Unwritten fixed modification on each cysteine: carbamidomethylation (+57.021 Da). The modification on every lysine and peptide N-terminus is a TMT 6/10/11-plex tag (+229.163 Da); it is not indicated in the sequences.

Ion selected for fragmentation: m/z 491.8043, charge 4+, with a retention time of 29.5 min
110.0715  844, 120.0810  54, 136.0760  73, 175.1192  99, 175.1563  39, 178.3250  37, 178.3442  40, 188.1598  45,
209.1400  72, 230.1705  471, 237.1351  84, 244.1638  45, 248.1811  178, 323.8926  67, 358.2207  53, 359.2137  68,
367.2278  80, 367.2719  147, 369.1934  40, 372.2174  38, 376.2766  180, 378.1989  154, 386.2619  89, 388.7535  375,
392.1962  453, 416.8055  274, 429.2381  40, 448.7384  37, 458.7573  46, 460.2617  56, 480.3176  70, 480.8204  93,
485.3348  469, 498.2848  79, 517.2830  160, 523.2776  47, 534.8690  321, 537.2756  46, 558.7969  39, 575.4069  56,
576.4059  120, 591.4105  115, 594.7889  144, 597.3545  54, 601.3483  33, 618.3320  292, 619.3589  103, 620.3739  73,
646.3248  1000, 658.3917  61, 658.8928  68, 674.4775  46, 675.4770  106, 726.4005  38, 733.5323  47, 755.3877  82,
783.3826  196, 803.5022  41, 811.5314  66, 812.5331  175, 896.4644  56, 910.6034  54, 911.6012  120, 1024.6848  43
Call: ETGEHLVHVKK, high
Molecular formula: C80[13C]12H153N20[15N]3O23 | Calculated monoisotopic mass: 1963.1823 Da | Matched intensity: 63% | Bonds covered: 10 of 10 | Source protein: Filamin-A (FLNA, P21333) | Position in protein: 2015-2025
Peak labels: 110.0715: immonium H | 209.1400: VH-CO internal | 230.1705: cleaved tag | 237.1351: VH internal | 323.8926: y4+++ | 359.2137: b1 | 367.2719: y2++ | 376.2766: y1 | 392.1962: b5++ | 416.8055: y3++ | 448.7384: b6++ | 460.2617: b2 | 485.3348: y4++ | 517.2830: b3 | 534.8690: y5++ | 591.4105: y6++ | 618.3320: a4 | 646.3248: b4 | 733.5323: y2 | 755.3877: a5 | 783.3826: b5 | 803.5022: y10++ | 896.4644: b6

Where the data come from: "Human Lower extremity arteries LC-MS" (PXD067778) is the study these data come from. The analysed material came from Homo sapiens. Recorded for this sample: material: lower extremity artery. The sample was digested using trypsin. Instrument used: TripleTOF 5600. Fragmentation used: HCD.